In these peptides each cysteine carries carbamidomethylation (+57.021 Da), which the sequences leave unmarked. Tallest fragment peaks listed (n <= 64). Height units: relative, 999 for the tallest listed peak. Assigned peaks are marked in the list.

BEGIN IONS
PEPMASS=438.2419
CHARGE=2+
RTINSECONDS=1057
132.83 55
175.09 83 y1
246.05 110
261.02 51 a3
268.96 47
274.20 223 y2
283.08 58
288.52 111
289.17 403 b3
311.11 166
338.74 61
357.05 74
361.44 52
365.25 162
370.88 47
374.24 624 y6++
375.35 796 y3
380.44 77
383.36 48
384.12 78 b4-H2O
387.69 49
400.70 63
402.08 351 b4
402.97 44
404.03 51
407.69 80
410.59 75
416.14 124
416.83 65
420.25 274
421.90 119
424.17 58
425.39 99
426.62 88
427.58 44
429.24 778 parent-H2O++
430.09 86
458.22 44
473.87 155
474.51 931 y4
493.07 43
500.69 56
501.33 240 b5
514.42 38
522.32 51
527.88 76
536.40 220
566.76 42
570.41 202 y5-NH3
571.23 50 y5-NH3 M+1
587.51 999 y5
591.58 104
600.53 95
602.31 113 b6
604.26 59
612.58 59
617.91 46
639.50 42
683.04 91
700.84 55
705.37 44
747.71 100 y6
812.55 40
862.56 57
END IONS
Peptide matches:
1. AGCIVTVR, very strong, 99%
Modified residues: only the fixed ones | Molecular formula: C36H66N12O11S | Theoretical neutral mass: 874.4695 Da | Error: -0.3 ppm | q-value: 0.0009 | Neutral mass: 874.469 Da | Residues whose order the peaks leave open: A1-G2

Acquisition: Recorded for this sample: organism: Thraustochytrium sp; strain: ATCC 26185; material: cells; treatment: NaCl 0 g/L. For digestion, trypsin was used. The fragmentation method was CID. MS2 resolution: low (0.5 m/z tolerance).